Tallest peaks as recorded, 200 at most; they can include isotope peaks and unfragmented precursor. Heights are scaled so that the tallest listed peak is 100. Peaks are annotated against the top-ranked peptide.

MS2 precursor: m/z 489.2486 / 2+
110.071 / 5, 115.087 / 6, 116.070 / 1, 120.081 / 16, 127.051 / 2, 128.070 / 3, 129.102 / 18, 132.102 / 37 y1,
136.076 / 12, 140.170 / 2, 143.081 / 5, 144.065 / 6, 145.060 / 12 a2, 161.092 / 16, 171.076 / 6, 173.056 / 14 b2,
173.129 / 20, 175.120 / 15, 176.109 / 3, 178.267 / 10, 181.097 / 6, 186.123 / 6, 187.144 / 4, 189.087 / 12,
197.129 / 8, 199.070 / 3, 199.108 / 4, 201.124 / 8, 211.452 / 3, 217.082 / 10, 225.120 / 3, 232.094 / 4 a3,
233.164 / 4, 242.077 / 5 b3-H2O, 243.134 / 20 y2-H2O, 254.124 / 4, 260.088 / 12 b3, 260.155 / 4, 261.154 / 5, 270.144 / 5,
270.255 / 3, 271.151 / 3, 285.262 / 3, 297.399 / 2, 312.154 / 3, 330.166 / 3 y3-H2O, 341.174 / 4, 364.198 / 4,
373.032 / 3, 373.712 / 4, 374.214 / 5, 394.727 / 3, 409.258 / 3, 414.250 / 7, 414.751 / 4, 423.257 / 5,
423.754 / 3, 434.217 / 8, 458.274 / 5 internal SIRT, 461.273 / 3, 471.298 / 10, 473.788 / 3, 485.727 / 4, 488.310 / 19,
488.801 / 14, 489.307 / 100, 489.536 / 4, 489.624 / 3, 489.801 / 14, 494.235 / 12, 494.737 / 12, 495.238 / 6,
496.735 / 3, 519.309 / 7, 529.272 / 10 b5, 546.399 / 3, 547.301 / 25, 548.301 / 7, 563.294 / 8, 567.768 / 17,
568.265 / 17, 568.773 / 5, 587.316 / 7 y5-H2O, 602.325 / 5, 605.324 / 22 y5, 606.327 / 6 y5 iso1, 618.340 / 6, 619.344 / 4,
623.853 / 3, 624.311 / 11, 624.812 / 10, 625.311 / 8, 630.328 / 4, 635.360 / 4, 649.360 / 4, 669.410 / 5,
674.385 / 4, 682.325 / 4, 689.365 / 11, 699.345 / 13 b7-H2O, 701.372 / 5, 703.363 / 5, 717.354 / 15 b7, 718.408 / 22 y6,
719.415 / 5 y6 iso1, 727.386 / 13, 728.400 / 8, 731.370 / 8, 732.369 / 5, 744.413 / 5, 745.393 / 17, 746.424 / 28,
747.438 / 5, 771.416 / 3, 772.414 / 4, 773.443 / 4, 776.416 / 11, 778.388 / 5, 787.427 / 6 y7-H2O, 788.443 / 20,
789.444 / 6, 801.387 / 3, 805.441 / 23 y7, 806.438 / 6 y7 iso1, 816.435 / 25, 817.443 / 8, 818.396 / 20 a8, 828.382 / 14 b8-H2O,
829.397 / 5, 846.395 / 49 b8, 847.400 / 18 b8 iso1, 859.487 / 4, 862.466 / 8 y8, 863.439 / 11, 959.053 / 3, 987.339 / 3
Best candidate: DGSIRTSEL (confidence 99%)
PTMs: none | Chemical formula: C39H68N12O17 | Calculated monoisotopic mass: 976.4825 Da | Mass error: +0.1 ppm | Explained intensity: 28% | Bonds covered: 7 of 8 | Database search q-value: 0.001 | Neutral mass: 976.483 Da | Order taken from the database: T6-S7

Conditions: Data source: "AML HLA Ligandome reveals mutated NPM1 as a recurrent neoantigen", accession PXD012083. The origin of the sample is Homo sapiens. Conditions of this sample: clinical group: acute myeloid leukemia; extract: HLA-bound peptides (immunoprecipitation). These peptides were analyzed without prior protease digestion. Fragment ions were generated by HCD.